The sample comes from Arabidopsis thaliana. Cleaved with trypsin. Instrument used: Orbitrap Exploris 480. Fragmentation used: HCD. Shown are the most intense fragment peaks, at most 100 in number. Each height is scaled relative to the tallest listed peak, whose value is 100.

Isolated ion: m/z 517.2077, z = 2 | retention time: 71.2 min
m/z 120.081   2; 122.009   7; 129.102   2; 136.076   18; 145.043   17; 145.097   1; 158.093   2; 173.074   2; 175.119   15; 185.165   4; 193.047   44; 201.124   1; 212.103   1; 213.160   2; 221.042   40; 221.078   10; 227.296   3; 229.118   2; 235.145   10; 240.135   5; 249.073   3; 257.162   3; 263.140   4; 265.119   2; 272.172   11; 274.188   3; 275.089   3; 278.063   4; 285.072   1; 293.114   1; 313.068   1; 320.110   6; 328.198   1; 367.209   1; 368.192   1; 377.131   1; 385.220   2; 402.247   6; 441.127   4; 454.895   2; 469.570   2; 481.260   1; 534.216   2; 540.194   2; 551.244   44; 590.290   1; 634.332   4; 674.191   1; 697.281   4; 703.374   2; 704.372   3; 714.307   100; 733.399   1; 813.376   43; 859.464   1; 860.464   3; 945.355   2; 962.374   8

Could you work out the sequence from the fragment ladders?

Charge 2+ and m/z 517.2077 put the neutral mass of the precursor at 1032.401 Da.

y series read C-terminus first; origin at water plus a proton (19.018):
y1 175.119: +156.101 = R
y2 274.188: +99.069 = V
y3 402.247: +128.059 = Q
y4 551.244: +148.997 = C(+45.99)
y5 714.307: +163.063 = Y
y6 813.376: +99.069 = V
y7 962.374: +148.998 = C(+45.99)
Remainder from the last y ion to MH+: 71.03 = A

Beginning at a proton (1.007), read the b ions from the N-terminus:
b2 221.042: +220.035 = maybe A + C(+45.99); order not shown
b3 320.110: +99.068 = V

The matched sequence, AC[Methylthio]VYC[Methylthio]QVR, has a theoretical mass of 1032.401 Da.

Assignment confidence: almost certain, 99%
What each peak is:
mz,ion
714.31,y5
551.24,y4
193.05,a2
813.38,y6
221.04,b2
136.08,Y immonium
175.12,y1
235.15,internal-VY-CO
221.08,internal-C[Methylthio]V-CO
962.37,y7
402.25,y3
320.11,b3
441.13,internal-YC[Methylthio]Q
263.14,internal-VY
697.28,y5-NH3
278.06,internal-C[Methylthio]Q
274.19,y2
257.16,y2-NH3
249.07,internal-C[Methylthio]V
158.09,y1-NH3
534.22,y4-NH3
385.22,y3-NH3
945.36,y7-NH3
540.19,internal-VYC[Methylthio]Q
285.07,internal-YC[Methylthio]-CO
377.13,internal-C[Methylthio]QV
313.07,internal-YC[Methylthio]